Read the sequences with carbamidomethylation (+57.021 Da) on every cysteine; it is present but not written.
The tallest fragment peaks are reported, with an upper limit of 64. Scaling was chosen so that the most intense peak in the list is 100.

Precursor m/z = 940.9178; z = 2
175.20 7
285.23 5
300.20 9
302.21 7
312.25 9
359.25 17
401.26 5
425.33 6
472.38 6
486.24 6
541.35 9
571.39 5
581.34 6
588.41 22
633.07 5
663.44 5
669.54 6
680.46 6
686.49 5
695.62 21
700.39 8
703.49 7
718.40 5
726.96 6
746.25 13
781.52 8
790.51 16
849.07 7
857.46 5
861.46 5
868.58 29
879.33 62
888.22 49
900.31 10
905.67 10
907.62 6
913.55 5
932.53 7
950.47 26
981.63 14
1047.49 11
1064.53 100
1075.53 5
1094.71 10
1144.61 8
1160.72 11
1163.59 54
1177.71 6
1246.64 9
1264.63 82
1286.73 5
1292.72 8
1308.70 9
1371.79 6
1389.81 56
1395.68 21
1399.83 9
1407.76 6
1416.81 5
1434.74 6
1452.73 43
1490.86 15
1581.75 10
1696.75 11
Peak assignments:
| m/z | ion |
|---|---|
| 1064.53 | y8 |
| 1264.63 | y10 |
| 1163.59 | y9 |
| 1452.73 | y12 |
| 950.47 | y7 |
| 588.41 | y4 |
| 1395.68 | y11 |
| 790.51 | y6 |
| 1696.75 | y14 |
| 1047.49 | y8-NH3 |
| 1581.75 | y13 |
| 1246.64 | y10-H2O |
| 312.25 | y2 |
| 300.20 | b3 |
| 700.39 | b7-H2O |
| 703.49 | y5 |
| 849.07 | y14++ |
| 175.20 | y1 |
| 1434.74 | y12-H2O |
| 425.33 | y3 |
| 486.24 | b5 |
| 726.96 | y12++ |
| 686.49 | y5-NH3 |
| 718.40 | b7 |
| 913.55 | b9-H2O |
| 571.39 | y4-NH3 |
| 401.26 | a4 |
| 633.07 | y10++ |
Likeliest peptide: LADEGMTVNCSDYLHR 99%
Monoisotopic mass: 1879.8193 Da; Bond coverage: 14 of 15; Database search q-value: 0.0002; Precursor neutral mass: 1879.821 Da; Order not shown by the fragments: L1-A2

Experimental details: Sample details: run type: fraction series; organism: Candidatus Nanohaloarchaeum antarcticus with Halorubrum lacusprofundi (enrichment co-culture); material: cells (whole cell protein extract); extract: SDS-PAGE gel slice, in-gel trypsin digest; fraction: gel slice 52-95 kDa. Digestion was done with trypsin. Instrument for these spectra: Orbitrap Fusion Lumos. Fragment tolerance: 0.5 m/z.